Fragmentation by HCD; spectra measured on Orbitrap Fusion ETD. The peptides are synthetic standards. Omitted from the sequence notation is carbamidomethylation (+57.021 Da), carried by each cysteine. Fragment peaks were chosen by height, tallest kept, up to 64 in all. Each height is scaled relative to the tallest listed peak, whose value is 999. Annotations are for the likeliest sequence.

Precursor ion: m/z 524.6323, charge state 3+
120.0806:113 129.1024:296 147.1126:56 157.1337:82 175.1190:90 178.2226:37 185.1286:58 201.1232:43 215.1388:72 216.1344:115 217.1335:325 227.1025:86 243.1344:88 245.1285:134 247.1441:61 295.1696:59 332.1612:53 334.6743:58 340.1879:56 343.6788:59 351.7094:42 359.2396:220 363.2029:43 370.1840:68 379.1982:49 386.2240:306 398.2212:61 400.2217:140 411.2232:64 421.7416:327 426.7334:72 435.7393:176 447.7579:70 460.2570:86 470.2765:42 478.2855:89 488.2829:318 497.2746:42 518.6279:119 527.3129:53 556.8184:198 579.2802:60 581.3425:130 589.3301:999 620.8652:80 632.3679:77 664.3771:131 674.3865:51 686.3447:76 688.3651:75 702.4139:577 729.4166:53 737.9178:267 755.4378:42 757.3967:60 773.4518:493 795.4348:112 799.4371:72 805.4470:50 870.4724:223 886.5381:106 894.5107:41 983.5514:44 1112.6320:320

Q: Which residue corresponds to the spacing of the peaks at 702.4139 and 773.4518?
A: Observed 71.0379, residue mass 71.0371, matched to alanine (A).

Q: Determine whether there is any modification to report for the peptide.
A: No.

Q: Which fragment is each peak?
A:
- y1 +R, 175.1190
- y3 +AL, 359.2396
- y4 +E, 488.2829
- y5 +T, 589.3301
- y5^2, 295.1696
- y6 +L, 702.4139
- y6^2, 351.7094
- y7 +A, 773.4518
- y8 +I, 886.5381
- y10 +PE, 1112.6320
- y10^2, 556.8184
- y11^2 +K, 620.8652
- y12^2 +S, 664.3771
- y13^2 +F, 737.9178
- b2 +PF, 245.1285
- b3 +S, 332.1612
- b4 +K, 460.2570
- b6 +PE, 686.3447
- b6^2, 343.6788
- b7 +I, 799.4371
- b7^2, 400.2217
- b8 +A, 870.4724
- b8^2, 435.7393
- b9 +L, 983.5514
- y4-18, 470.2765
- y7-18, 755.4378
- b6-18^2, 334.6743
- b8-18^2, 426.7334
- a2, 217.1335
- p-18^3, 518.6279
- internal-IA-28, 157.1337
- internal-IA, 185.1286
- internal-LT, 215.1388
- internal-SK, 216.1344
- internal-PE, 227.1025
- internal-EI, 243.1344
- internal-PEI, 340.1879
- internal-FSK, 363.2029
- internal-PEIA, 411.2232
- immonium F, 120.0806

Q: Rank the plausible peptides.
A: PFSKPEIALTEALR
Probability correct: 0.99
Other possibilities: none close

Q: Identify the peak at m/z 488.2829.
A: m/z 488.2829 corresponds to y4, i.e. the last 4 residues (EALR), charge 1+.

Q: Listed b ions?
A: b2, b3, b4, b6, b7, b8 and b9.